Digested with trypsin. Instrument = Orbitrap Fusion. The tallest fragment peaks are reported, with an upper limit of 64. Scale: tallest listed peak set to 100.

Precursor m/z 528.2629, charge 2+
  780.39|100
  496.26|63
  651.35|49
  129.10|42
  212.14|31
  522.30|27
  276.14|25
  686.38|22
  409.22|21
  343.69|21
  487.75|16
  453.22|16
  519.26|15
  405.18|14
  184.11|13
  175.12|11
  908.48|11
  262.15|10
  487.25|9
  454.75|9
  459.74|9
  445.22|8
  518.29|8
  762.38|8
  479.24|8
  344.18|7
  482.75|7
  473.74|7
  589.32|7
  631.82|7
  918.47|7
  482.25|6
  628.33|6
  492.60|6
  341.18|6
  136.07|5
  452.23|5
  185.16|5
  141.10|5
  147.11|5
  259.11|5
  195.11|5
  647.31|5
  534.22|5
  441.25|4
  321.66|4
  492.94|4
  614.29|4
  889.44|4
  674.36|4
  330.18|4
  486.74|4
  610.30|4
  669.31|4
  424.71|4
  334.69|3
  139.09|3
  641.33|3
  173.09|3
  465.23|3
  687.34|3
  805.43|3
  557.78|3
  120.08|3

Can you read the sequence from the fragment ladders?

The precursor ion (m/z 528.2629, charge 2+) has a neutral mass of 1054.511 Da.

y series, C-terminal residue first, counted from water plus a proton (19.018):
y1 175.12: +156.10 = R
y2 262.15: +87.03 = S
y3 409.22: +147.07 = F
y4 522.30: +113.08 = L/I
y5 651.35: +129.05 = E
y6 780.39: +129.04 = E
y7 908.48: +128.09 = K
Last y -> MH+ (whole peptide): 147.04 = M(+15.99)

b ladder, read from the N-terminal end, beginning with a proton (1.007):
b2 276.14: +275.13 = a gap that fits F + Q, or K + M(+15.99) (order open)
b3 405.18: +129.04 = E
b4 534.22: +129.04 = E
b5 647.31: +113.09 = L/I
Gap between the last b ion and the whole peptide (MH+, less water): 390.20 = residues left unassigned

M[Oxidation]KEELFSR matches; calculated mass 1054.512 Da. Note that the steps do not separate L from I.

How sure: 0.99
Marked peaks: imm F 120.08, y1 175.12, b2-CH4SO 212.14, b2-NH3 259.11, y2 262.15, b2 276.14, b3-CH4SO 341.18, b3 405.18, y3 409.22, y7^2 454.75, parent-CH4SO^2 496.26, parent-H2O^2 519.26, y4 522.30, b4 534.22, b5 647.31, y5 651.35, y6-H2O 762.38, y6 780.39, y7 908.48